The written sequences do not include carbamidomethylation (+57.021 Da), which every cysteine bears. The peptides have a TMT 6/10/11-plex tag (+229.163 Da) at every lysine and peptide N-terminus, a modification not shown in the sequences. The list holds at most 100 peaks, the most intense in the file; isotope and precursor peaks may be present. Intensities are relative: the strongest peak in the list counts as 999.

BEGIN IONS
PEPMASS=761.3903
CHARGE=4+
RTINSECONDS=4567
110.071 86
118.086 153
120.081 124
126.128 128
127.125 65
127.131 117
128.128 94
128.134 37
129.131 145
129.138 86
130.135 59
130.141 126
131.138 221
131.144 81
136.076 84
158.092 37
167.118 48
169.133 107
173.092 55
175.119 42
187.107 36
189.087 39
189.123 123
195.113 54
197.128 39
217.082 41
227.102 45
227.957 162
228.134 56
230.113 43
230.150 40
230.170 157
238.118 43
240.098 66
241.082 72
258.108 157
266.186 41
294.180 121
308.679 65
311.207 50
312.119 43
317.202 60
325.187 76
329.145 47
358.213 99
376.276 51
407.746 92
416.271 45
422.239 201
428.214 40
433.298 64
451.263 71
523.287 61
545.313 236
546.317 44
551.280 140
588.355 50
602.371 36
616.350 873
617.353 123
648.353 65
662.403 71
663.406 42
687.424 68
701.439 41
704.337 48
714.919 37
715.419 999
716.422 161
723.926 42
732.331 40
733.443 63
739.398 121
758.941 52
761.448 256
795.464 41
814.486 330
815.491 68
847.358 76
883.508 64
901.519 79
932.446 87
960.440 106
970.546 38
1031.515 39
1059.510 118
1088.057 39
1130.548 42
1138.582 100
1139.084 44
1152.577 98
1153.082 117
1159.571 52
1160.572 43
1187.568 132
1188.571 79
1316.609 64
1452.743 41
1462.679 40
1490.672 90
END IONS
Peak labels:
118.09,y1
126.13,tag reporter
127.13,tag reporter
127.13,tag reporter
128.13,tag reporter
128.13,tag reporter
129.13,tag reporter
129.14,tag reporter
130.14,tag reporter
130.14,tag reporter
131.14,tag reporter
131.14,tag reporter
136.08,imm. Y
167.12,internal PP-CO
169.13,internal PV-CO
187.11,internal VS
189.09,internal SE-CO
189.12,y2
195.11,internal PP
197.13,internal PV
217.08,internal SE
227.10,internal PE
228.13,internal VQ
230.11,internal QE-CO
230.17,whole tag
240.10,internal QE-H2O
258.11,internal QE
294.18,internal PPV
317.20,b1
325.19,internal PVQ
329.15,internal QEA
416.27,b2
422.24,internal PPVQ
428.21,y4-H2O
545.31,b3
546.32,b3 isotope
551.28,internal PPVQE
588.36,a4
616.35,b4
617.35,b4 isotope
687.42,a5
715.42,b5
716.42,b5 isotope
739.40,y7
814.49,b6
815.49,b6 isotope
883.51,b7-H2O
901.52,b7
970.55,b8-H2O
1088.06,b19++
1152.58,b20++
1153.08,b20++ isotope
Peptide call: SVEAVVSSEGAVIDRPEGYEPPVQEAV
Match confidence: 0.99
PTMs: only the fixed ones | Molecular formula: C130[13C]4H213N32[15N]O47 | Theoretical neutral mass: 3041.5396 Da | Bonds covered: 11 of 26 | Taxon: Drosophila melanogaster | Neutral mass: 3041.532 Da

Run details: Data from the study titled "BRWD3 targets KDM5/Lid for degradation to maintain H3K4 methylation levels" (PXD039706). Origin (species): Drosophila melanogaster. Recorded for this sample: material: embryos; time: 18-24 h after egg laying; extract: anti-HA immunoprecipitation; mixed conditions: BRWD3-HA IP and Oregon-R control IP, 3 replicates each. Digestion enzyme: trypsin. The mass spectrometer used was Orbitrap Fusion, with HCD as the fragmentation method.